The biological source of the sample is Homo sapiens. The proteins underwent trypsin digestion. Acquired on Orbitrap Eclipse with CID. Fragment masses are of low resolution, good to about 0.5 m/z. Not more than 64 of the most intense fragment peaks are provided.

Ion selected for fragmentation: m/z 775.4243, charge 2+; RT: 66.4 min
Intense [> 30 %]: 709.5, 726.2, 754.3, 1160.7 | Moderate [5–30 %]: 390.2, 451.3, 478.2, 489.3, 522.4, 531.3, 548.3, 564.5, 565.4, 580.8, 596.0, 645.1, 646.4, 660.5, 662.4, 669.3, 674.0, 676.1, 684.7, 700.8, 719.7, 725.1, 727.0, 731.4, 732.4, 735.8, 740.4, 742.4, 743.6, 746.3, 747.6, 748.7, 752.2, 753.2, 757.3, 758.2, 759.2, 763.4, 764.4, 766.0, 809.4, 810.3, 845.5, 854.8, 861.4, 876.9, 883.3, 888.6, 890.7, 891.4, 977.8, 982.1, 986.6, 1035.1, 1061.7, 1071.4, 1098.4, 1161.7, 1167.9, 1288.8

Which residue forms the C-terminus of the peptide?
Asparagine, written N.

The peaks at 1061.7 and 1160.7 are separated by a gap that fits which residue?
The gap is 99.0, which matches valine (V), residue mass 99.1.

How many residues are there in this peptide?
Number of residues: 11.

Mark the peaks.
390.2 y3 +QEN
489.3 y4 +V
531.3 b2 +[TMTpro]-IL
861.4 b5 +SNE
1061.7 b7 +SL
1160.7 b8 +V
1288.8 b9 +Q
1161.7 b8 M+1

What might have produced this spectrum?
#1 [TMTpro]-ILSNESLVQEN (0.99)

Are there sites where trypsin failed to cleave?
None were missed.